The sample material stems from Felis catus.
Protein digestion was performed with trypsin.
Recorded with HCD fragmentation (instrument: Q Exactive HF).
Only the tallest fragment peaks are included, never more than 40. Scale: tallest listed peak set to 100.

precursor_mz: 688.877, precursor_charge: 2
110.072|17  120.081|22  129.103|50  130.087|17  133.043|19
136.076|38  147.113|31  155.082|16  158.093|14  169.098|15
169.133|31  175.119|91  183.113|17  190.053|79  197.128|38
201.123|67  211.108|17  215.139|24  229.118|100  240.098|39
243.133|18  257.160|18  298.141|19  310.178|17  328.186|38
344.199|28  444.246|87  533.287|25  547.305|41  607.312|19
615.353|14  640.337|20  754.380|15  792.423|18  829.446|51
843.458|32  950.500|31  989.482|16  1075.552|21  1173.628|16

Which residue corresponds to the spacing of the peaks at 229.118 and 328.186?
A gap of 99.068 fits valine (V), residue mass 99.068.

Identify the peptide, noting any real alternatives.
EVVVPVFYPAEK (99%)

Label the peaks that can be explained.
120.081 = immonium F | 129.103 = y1-H2O | 130.087 = y1-NH3 | 136.076 = immonium Y | 147.113 = y1 | 201.123 = a2 | 211.108 = b2-H2O | 229.118 = b2 | 298.141 = internal-PAE | 310.178 = b3-H2O | 328.186 = b3 | 344.199 = internal-PVF | 444.246 = y4 | 607.312 = y5 | 615.353 = y11-H2O^2 | 754.380 = y6 | 950.500 = y8

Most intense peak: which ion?
m/z 229.118 = b2; the first 2 residues (EV), charge 1+.

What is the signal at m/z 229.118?
m/z 229.118 is b2: the first 2 residues (EV), charge 1+.